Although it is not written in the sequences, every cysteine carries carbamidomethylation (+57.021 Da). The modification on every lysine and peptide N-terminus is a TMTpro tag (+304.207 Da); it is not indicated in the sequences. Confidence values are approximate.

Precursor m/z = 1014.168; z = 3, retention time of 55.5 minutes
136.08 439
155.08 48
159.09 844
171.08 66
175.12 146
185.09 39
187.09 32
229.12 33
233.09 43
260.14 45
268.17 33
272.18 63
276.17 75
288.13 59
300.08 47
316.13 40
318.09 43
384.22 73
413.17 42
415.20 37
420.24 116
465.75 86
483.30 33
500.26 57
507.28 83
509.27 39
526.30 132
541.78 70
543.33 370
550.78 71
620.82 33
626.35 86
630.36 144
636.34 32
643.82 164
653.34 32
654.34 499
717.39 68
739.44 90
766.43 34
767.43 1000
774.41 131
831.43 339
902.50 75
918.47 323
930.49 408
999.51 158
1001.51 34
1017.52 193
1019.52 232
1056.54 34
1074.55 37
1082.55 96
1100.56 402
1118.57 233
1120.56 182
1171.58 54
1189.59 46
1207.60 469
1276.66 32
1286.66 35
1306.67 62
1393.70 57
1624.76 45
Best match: DSFLYSTWLDDSVSTTSGGSSPGLTR
Reliability: 0.99
Mods: only the fixed ones
Theoretical neutral mass: 3039.4634 Da
Cleavages seen: 20 of 25
Protein: Rap1 GTPase-activating protein 1 (Rap1gap, A2ALS5)
Residues: 605-630
Organism: Mus musculus
Residues whose order the peaks leave open: W8-D11, P22-L24
Fragment matches: immonium Y (136.08), PG internal (155.08), immonium W (159.09), y1+ (175.12), SP internal (185.09), LD internal (229.12), TW-CO internal (260.14), PGL internal (268.17), y2+ (276.17), TW internal (288.13), DDS-H2O internal (300.08), DDS internal (318.09), WLD internal (415.20), b1+ (420.24), b2+ (507.28), y5-NH3+ (526.30), y5+ (543.33), a3+ (626.35), y6+ (630.36), b3-H2O+ (636.34), b3+ (654.34), y7+ (717.39), a4+ (739.44), b4+ (767.43), y8+ (774.41), y9+ (831.43), a5+ (902.50), y10+ (918.47), b5+ (930.49), b6-H2O+ (999.51), y11-H2O+ (1001.51), b6+ (1017.52), y11+ (1019.52), b7-H2O+ (1100.56), b7+ (1118.57), y12+ (1120.56), y13-H2O+ (1189.59), y13+ (1207.60), y14+ (1306.67), y15+ (1393.70)

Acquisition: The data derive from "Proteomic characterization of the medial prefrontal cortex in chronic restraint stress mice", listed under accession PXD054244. Organism(s): Mus musculus. Recorded for this sample: material: medial prefrontal cortex. The proteins underwent trypsin digestion. Acquired on Orbitrap Fusion Lumos.